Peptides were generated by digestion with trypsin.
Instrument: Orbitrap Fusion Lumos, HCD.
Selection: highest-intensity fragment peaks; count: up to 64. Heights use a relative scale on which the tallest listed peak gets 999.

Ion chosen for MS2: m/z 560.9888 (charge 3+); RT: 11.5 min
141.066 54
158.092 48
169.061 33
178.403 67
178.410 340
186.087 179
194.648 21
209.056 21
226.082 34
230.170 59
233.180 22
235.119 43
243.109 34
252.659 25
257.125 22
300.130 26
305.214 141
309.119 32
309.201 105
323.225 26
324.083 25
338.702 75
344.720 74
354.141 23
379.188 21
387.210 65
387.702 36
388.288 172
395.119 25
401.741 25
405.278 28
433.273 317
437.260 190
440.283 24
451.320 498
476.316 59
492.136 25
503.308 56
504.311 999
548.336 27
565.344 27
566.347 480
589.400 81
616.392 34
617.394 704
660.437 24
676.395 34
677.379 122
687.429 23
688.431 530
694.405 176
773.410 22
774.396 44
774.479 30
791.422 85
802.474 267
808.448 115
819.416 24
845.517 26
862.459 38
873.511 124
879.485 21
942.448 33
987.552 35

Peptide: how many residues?
Its length is 10 residues.

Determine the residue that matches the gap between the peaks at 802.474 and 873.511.
The match is alanine (A): gap 71.037, residue mass 71.037.

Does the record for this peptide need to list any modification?
Yes, it bears a TMTpro tag on the N-terminus and a TMTpro tag on K10.

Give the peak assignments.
{"451.320": "y1 +K(tmtpro)", "566.347": "y2 +D", "694.405": "y3 +Q", "808.448": "y4 +N", "879.485": "y5 +A", "433.273": "b1 +(tmtpro)-Q", "504.311": "b2 +A", "617.394": "b3 +L", "688.431": "b4 +A", "802.474": "b5 +N", "873.511": "b6 +A", "987.552": "b7 +N", "548.336": "y2-H2O", "676.395": "y3-H2O", "677.379": "y3-NH3", "338.702": "y3-H2O++", "791.422": "y4-NH3", "862.459": "y5-NH3", "405.278": "a1", "476.316": "a2", "589.400": "a3", "660.437": "a4", "774.479": "a5", "845.517": "a6", "158.092": "int AN-CO", "186.087": "int AN", "243.109": "int NQ", "257.125": "int ANA", "300.130": "int NAN", "305.214": "tag ion"}

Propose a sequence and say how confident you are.
(tmtpro)-QALANANQDK(tmtpro), 99%